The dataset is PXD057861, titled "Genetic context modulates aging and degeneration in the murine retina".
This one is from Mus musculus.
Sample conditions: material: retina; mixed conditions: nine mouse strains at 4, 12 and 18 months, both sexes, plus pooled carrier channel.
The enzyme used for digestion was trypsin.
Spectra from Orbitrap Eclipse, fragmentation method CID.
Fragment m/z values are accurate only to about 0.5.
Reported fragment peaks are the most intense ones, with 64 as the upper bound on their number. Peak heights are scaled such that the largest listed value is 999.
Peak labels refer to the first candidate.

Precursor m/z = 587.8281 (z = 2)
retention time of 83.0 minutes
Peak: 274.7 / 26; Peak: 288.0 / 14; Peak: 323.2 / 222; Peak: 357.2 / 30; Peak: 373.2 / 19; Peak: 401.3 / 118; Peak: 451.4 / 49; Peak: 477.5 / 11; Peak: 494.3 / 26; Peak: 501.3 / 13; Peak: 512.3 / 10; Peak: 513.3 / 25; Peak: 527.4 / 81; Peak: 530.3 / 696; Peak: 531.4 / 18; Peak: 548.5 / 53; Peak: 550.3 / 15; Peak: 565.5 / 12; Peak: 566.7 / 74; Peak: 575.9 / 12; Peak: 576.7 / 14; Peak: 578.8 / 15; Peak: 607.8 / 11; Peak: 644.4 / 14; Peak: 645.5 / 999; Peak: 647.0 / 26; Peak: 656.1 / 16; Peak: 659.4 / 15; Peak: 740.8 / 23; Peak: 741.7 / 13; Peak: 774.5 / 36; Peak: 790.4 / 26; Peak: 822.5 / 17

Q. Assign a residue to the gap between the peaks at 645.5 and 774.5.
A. Measured gap 129.0 versus residue mass 129.0: a match to glutamate (E).

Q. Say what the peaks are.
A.
451.4	y1+ +K[+304.2071]
548.5	y2+ +P
645.5	y3+ +P
774.5	y4+ +E
401.3	b3+ +[+42.0106]-MNL
530.3	b4+ +E
513.3	b4-NH3+

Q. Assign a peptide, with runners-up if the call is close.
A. [+42.0106]-MNLEPPK[+304.2071] (high)